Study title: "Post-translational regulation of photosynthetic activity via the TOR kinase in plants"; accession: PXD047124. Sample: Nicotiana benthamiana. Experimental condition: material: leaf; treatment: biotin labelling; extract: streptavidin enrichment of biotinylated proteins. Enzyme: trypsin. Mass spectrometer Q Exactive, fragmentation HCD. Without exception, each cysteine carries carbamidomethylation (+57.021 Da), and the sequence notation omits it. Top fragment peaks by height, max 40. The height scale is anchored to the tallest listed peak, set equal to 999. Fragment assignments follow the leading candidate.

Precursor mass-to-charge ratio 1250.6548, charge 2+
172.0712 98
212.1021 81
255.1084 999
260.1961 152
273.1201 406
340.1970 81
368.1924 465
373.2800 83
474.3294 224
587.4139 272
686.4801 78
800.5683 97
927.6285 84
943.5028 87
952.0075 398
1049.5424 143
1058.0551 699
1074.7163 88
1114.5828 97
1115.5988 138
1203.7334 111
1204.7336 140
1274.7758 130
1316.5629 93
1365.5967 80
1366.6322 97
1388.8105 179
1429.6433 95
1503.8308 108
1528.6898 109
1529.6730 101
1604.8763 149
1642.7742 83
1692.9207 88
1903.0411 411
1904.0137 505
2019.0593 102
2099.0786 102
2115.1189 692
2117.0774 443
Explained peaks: 260.1961 -> y2 +IK; 373.2800 -> y3 +I; 474.3294 -> y4 +T; 587.4139 -> y5 +L; 686.4801 -> y6 +V; 927.6285 -> y8 +QL; 1203.7334 -> y10 +EF; 1274.7758 -> y11 +A; 1388.8105 -> y12 +N; 1503.8308 -> y13 +D; 1604.8763 -> y14 +T; 1903.0411 -> y17 +PNS; 952.0075 -> y17(2+); 2115.1189 -> y19 +PD; 1058.0551 -> y19(2+); 1114.5828 -> y20(2+) +I; 172.0712 -> b2 +NG; 273.1201 -> b3 +T; 943.5028 -> y17-NH3(2+); 1049.5424 -> y19-NH3(2+); 255.1084 -> b3-H2O; 368.1924 -> b4-H2O; 212.1021 -> PN internal; 1204.7336 -> y10 iso1
Likeliest peptide: NGTIPDPNSTDNAEFQLVLTIIK (prob. 0.99)
Mods: none
Calculated monoisotopic mass: 2499.2857 Da
Matched intensity: 73%
Backbone bonds with an ion: 15 of 22
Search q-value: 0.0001
Measured neutral mass: 2499.295 Da
Order taken from the database: N1-G2, P5-D6, P7-S9, E14-F15, Q16-L17, I22-K23